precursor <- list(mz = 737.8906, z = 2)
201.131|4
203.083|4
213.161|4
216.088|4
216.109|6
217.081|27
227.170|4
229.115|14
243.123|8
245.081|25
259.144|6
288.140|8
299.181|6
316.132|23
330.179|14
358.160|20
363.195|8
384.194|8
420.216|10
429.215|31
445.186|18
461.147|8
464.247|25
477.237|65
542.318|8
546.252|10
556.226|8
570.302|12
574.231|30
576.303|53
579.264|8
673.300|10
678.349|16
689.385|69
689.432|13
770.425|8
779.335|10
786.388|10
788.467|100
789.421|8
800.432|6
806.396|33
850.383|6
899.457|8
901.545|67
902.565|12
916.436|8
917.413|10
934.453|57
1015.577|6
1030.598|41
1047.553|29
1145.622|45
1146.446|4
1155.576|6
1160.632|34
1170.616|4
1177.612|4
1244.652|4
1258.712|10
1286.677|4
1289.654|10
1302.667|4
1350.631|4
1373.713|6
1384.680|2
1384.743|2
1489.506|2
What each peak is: b2 = 217.08; int(DI) = 229.12; y2-NH3 = 259.14; int(IDE) = 358.16; y3 = 363.20; y4 = 420.22; b4 = 445.19; y5 = 477.24; b5-H2O = 556.23; b5 = 574.23; y6 = 576.30; y13-H2O^2 = 678.35; y7 = 689.39; b7 = 786.39; y8 = 788.47; b8 = 899.46; y9 = 901.55; y10 = 1030.60; y11 = 1145.62; y12 = 1258.71; y13 = 1373.71
Possible peptides:
#1 TDIDEIVLVGGSTR: 0.99
Formula: C62H107N17O24 | Theoretical neutral mass: 1473.7675 Da | Precursor mass error: -0.6 ppm | Backbone bonds with an ion: 11 of 13 | Precursor neutral mass: 1473.767 Da | Order taken from the database: S12-R14

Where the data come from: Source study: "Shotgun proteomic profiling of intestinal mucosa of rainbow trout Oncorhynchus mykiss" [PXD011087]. The sample originates from Oncorhynchus mykiss. Rainbow trout were bath-exposed to Yersinia ruckeri biotype 1 (CSF007-82) or biotype 2 (A7959-11), or mock-exposed to sterile broth, and the posterior intestinal mucosa was sampled to profile proteome changes. Pools of three fish form three biological replicates per group; these runs are the information-dependent acquisition runs at 3 days post exposure. Experimental condition: material: posterior intestinal mucosa; treatment: mock exposure (sterile tryptic soya broth); time: 3 days post exposure; extract: FASP tryptic digest. The proteins were cleaved with trypsin. MS/MS acquired on TripleTOF 5600.